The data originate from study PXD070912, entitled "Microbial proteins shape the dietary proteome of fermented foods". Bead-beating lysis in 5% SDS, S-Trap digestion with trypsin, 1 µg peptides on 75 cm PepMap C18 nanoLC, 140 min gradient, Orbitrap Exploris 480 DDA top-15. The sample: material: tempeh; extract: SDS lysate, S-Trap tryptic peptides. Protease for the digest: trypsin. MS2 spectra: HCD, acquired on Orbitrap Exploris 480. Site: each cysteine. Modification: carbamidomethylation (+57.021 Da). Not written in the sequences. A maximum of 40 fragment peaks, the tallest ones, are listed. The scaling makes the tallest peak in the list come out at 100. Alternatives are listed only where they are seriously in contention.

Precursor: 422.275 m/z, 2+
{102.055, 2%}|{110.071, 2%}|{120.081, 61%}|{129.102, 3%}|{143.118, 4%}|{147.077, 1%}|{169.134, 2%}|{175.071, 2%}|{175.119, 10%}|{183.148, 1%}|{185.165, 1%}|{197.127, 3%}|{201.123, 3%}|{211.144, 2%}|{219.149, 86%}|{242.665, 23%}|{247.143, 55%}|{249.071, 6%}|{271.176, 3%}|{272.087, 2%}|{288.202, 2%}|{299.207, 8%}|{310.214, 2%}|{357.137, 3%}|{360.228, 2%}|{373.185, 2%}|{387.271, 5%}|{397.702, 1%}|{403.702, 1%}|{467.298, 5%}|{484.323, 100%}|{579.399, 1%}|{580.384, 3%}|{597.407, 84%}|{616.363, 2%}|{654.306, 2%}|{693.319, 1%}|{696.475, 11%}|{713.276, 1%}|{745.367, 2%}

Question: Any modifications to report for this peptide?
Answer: No, none.

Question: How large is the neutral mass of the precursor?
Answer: First m/z − 1.00728, then × 2: 842.535 Da.

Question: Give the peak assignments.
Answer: 175.119 = y1 +R | 288.202 = y2 +I | 387.271 = y3 +V | 484.323 = y4 +P | 242.665 = y4++ | 597.407 = y5 +L | 299.207 = y5++ | 696.475 = y6 +V | 247.143 = b2 +FV | 360.228 = b3 +L | 271.176 = y2-NH3 | 467.298 = y4-NH3 | 580.384 = y5-NH3 | 219.149 = a2 | 169.134 = internal PV-CO | 183.148 = internal LP-CO | 197.127 = internal PV | 211.144 = internal LP | 310.214 = internal VLP | 120.081 = imm. F

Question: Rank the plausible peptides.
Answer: FVLPVIR
Confidence: 99%

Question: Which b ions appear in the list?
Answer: b2 and b3.

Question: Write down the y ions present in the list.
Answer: y1, y2, y3, y4, y5 and y6.

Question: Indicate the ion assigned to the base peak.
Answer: It is y4 at m/z 484.323: the last 4 residues (PVIR), charge 1+.